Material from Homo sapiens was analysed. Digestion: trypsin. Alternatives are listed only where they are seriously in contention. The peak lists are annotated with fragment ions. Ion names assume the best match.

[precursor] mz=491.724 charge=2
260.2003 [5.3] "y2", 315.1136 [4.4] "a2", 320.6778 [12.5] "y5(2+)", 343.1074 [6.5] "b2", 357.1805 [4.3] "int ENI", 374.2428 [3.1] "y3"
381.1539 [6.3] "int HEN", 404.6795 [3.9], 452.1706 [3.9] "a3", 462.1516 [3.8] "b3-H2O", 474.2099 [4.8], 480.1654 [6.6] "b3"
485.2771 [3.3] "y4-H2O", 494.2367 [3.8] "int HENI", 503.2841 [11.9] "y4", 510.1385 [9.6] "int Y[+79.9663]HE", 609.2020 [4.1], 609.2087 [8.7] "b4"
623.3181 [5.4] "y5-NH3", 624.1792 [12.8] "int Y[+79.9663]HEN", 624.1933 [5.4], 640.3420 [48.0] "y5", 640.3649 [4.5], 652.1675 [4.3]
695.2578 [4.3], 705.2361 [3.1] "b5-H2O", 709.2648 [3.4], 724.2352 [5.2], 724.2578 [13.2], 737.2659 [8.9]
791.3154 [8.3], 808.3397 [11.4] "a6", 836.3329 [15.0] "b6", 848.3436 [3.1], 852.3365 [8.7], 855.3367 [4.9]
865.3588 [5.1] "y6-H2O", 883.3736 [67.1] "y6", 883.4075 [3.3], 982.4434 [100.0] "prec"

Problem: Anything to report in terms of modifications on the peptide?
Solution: The answer is yes: phosphorylation on Y2.

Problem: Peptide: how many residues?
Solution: Peptide length = 7 residues.

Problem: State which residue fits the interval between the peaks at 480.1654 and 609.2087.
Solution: Here the gap is 129.0433, a match for glutamate (E) with its residue mass of 129.0426.

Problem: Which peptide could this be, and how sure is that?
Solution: VY[+79.9663]HENIK
ID confidence: 99%
Next best: none